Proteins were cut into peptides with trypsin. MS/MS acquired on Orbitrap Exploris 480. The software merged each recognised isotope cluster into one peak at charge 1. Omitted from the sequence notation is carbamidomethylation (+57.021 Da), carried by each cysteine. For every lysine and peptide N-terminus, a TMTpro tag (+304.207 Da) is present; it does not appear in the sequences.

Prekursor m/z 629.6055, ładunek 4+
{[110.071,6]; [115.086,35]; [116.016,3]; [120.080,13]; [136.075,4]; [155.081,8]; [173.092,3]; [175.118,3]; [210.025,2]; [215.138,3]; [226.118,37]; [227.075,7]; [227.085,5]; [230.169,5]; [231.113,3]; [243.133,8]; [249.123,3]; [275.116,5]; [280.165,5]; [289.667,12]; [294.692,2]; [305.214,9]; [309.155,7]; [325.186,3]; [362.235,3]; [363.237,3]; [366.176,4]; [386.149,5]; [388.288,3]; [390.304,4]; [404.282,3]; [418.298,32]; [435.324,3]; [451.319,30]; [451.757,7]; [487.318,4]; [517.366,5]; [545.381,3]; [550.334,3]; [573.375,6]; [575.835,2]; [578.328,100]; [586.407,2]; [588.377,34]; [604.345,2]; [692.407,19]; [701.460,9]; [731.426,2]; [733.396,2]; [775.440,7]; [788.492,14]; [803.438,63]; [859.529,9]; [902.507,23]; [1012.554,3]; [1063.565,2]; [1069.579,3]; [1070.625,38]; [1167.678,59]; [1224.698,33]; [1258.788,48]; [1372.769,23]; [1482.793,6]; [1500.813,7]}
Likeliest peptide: LCPQVIEFGPPNASIHK
P(correct): 50%
Lower-ranked matches: ICPQVIEFGPPNASIHK, probability 50%
Leucine and isoleucine cannot be told apart here.
Peaks accounted for, assuming the first:
{[110.071,6] imm. H; [115.086,35] unknown; [116.016,3] unknown; [120.080,13] imm. F; [136.075,4] unknown; [155.081,8] internal GP; [173.092,3] unknown; [175.118,3] unknown; [210.025,2] unknown; [215.138,3] internal IE-CO; [226.118,37] internal PQ; [227.075,7] unknown; [227.085,5] unknown; [230.169,5] unknown; [231.113,3] unknown; [243.133,8] internal IE; [249.123,3] unknown; [275.116,5] unknown; [280.165,5] unknown; [289.667,12] unknown; [294.692,2] y2++; [305.214,9] cleaved tag; [309.155,7] internal PPN; [325.186,3] internal PQV; [362.235,3] unknown; [363.237,3] unknown; [366.176,4] internal GPPN; [386.149,5] internal CPQ; [388.288,3] unknown; [390.304,4] a1; [404.282,3] unknown; [418.298,32] b1; [435.324,3] unknown; [451.319,30] y1; [451.757,7] unknown; [487.318,4] unknown; [517.366,5] unknown; [545.381,3] unknown; [550.334,3] a2; [573.375,6] unknown; [575.835,2] y8-NH3++; [578.328,100] b2; [586.407,2] unknown; [588.377,34] y2; [604.345,2] y9-NH3++; [692.407,19] unknown; [701.460,9] y3; [731.426,2] unknown; [733.396,2] unknown; [775.440,7] a4; [788.492,14] y4; [803.438,63] b4; [859.529,9] y5; [902.507,23] b5; [1012.554,3] unknown; [1063.565,2] unknown; [1069.579,3] unknown; [1070.625,38] y7; [1167.678,59] y8; [1224.698,33] y9; [1258.788,48] unknown; [1372.769,23] unknown; [1482.793,6] y11-H2O; [1500.813,7] y11}